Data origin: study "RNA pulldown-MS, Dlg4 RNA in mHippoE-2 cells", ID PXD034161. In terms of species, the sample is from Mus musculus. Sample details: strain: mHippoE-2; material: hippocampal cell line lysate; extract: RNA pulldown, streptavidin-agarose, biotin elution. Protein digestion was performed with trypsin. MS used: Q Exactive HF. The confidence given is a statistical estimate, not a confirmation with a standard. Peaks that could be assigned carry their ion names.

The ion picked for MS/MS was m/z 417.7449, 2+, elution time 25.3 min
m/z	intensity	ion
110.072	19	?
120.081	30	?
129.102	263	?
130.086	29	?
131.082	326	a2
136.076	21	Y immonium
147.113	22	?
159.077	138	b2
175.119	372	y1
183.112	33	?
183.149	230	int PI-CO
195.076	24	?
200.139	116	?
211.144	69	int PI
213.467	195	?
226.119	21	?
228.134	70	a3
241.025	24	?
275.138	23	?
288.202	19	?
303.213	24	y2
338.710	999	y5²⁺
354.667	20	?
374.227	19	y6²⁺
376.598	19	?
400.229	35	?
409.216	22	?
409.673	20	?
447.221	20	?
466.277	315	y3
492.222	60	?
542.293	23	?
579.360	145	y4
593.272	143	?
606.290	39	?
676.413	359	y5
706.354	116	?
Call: SAPIYKR, confident
Calculated monoisotopic mass: 833.4759 Da
Precursor error: -0.8 ppm
Cleavages seen: 6 of 6
Protein's organism: Mus musculus
Precursor neutral mass: 833.475 Da